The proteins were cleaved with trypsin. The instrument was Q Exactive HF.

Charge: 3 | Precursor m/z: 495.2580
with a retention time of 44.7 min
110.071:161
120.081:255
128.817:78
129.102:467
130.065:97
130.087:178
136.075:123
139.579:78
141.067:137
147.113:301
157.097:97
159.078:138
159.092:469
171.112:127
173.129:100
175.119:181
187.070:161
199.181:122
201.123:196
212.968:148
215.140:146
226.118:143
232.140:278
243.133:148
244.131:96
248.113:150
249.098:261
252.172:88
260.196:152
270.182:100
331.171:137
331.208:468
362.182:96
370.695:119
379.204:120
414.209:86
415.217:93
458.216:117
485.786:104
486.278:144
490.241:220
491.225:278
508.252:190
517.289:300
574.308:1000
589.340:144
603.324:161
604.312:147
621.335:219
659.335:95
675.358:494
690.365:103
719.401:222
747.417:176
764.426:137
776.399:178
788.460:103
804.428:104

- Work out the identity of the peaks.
  110.071 -> Imm-H, 129.102 -> internal VG-28, 141.067 -> internal TG-18, 157.097 -> internal VG, 159.078 -> internal TG, 159.092 -> Imm-W, 173.129 -> internal IS-28, 175.119 -> y1, 201.123 -> internal IS, 215.140 -> internal IE-28, 232.140 -> y2, 243.133 -> internal IE, 248.113 -> b2-18, 249.098 -> b2-17, 331.208 -> y3, 362.182 -> b3-17, 379.204 -> b3, 490.241 -> b4-18, 491.225 -> b4-17, 508.252 -> b4, 517.289 -> y4, 574.308 -> y5, 603.324 -> b5-18, 604.312 -> b5-17, 621.335 -> b5, 675.358 -> y6, 690.365 -> b6-18, 776.399 -> y7

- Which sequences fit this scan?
  QHIEISTTGWVGR - 99%

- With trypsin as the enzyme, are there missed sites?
  None were missed.

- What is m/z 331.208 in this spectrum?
  That peak, m/z 331.208, is y3: the last 3 residues (VGR), charge 1+.

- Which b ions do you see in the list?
  b3, b4 and b5.